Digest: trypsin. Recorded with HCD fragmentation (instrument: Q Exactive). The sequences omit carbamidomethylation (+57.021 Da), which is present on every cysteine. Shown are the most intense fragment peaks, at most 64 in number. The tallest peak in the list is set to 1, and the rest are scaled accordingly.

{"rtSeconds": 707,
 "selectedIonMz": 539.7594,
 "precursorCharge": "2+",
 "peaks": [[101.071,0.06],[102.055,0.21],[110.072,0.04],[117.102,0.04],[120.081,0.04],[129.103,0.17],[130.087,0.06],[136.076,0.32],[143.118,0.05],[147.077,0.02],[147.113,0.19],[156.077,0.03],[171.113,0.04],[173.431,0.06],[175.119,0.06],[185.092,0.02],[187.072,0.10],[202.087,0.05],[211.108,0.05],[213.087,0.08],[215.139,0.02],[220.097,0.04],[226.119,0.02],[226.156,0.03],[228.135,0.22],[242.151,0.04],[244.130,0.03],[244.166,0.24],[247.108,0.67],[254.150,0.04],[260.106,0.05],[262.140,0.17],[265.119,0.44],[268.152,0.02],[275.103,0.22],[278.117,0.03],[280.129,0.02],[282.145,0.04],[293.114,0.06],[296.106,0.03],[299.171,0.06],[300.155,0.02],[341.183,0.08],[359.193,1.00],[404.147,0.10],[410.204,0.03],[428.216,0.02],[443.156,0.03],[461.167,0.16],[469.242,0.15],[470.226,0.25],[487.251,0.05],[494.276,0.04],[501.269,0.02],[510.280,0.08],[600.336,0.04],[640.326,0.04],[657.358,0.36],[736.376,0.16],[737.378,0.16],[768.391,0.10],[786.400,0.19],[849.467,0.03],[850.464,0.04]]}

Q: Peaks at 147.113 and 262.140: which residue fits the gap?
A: The gap amounts to 115.027; the matching residue is aspartate (D) at residue mass 115.027.

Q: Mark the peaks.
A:
147.113 y1 +K
262.140 y2 +D
359.193 y3 +P
487.251 y4 +Q
244.130 y4^2
600.336 y5 +L
657.358 y6 +G
786.400 y7 +E
293.114 b2 +EY
129.103 y1-18
130.087 y1-17
341.183 y3-18
469.242 y4-18
470.226 y4-17
640.326 y6-17
768.391 y7-18
275.103 b2-18
404.147 b3-18
461.167 b4-18
102.055 a1
265.119 a2
143.118 internal-GL-28
171.113 internal-GL
185.092 internal-PD-28
187.072 internal-EG
213.087 internal-PD
226.119 internal-QP
242.151 internal-LQ
282.145 internal-EGL-18
299.171 internal-GLQ
300.155 internal-EGL
428.216 internal-EGLQ
101.071 Imm-Q
136.076 Imm-Y

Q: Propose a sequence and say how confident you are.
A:
  EYEGLQPDK 0.99